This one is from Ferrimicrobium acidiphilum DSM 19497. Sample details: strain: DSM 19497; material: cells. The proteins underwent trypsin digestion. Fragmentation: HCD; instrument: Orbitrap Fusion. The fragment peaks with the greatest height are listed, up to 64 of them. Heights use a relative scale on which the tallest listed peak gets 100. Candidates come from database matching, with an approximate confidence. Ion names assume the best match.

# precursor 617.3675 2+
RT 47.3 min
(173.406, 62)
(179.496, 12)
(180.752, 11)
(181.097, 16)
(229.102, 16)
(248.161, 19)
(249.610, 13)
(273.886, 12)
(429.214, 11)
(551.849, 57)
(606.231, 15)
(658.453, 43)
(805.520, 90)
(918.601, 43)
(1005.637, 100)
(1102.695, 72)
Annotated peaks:
1005.637  y9
805.520  y7
1102.695  y10
551.849  y10^2+
918.601  y8
658.453  y6
248.161  y2
229.102  b2
429.214  b4
Putative peptide: MPSLFAILLTK 99%
Calculated monoisotopic mass: 1232.7203 Da
Precursor error: +0.1 ppm
Matched intensity: 76%
Measured neutral mass: 1232.720 Da
Order not shown by the fragments: A6-L9, T10-K11